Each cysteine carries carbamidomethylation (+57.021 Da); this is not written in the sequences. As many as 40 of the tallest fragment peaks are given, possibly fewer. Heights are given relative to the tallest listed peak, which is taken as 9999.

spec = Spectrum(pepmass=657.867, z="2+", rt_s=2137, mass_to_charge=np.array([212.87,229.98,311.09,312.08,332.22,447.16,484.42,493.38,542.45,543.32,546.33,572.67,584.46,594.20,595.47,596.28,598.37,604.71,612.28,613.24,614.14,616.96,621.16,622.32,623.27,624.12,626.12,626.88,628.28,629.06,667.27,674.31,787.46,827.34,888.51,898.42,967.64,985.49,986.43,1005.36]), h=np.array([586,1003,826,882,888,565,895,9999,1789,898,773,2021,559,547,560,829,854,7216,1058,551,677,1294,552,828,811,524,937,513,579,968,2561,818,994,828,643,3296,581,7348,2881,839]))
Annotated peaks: 332.22 (y(3) +GKK), 447.16 (y(4) +D), 546.33 (y(5) +V), 674.31 (y(6) +Q), 787.46 (y(7) +L), 888.51 (y(8) +T), 985.49 (y(9) +P), 493.38 (y(9)(2+)), 967.64 (y(9)-18), 484.42 (y(9)-18(2+)), 584.46 (y(11)-18(2+)), 212.87 (b(2)-18), 312.08 (b(3)-18), 986.43 (y(9) isotope)
Sequences that fit:
- ETVPTLQVDGKK	0.99
Calculated monoisotopic mass: 1313.7191 Da | Intensity explained: 46% | Cleavages seen: 7 of 11 | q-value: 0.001 | Protein match: Thiol-dependent reductase 1 (TCDM_06784, V5DBY4) | Location: 51-62 | Precursor neutral mass: 1313.719 Da | Order not shown by the fragments: E1-V3, G10-K12

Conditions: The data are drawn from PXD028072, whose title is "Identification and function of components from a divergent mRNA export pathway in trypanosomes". Sample: Trypanosoma cruzi Dm28c. The sample was digested using trypsin. Data acquired on LTQ Orbitrap XL ETD. Expect fragment mass errors of up to 0.5 m/z.